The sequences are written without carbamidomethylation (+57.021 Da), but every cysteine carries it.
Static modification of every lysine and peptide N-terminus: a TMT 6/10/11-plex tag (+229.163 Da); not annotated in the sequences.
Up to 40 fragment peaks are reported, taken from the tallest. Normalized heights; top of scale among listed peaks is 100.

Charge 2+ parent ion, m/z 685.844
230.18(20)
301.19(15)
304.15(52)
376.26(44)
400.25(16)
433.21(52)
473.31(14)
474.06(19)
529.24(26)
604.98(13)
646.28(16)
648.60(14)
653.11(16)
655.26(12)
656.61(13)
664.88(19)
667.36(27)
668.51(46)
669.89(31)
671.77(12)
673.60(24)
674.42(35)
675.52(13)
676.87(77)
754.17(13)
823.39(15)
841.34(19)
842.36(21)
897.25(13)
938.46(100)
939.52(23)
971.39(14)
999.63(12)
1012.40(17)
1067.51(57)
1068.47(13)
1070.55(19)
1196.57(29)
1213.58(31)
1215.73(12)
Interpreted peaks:
304.15  y2
433.21  y3
842.36  y6
971.39  y7
1070.55  y8
301.19  b1
400.25  b2
529.24  b3
823.39  b5
938.46  b6
1067.51  b7
1196.57  b8
676.87  p-H2O^2+
939.52  b6 isotope
1068.47  b7 isotope
What it could be:
1) AVEFFDEER - secure, 99%
Modifications: only the fixed ones | Elemental formula: C59[13C]4H92N13[15N]O20 | Bond coverage: 7 of 8 | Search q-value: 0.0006 | Species: Homo sapiens | Order not fixed by the main ion series: none

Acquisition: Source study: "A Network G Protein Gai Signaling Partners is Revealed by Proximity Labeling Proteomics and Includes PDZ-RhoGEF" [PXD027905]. The analysed material came from Homo sapiens. Digestion: trypsin. The mass spectrometer used was Orbitrap Fusion, with CID as the fragmentation method. Fragment m/z values are accurate only to about 0.5.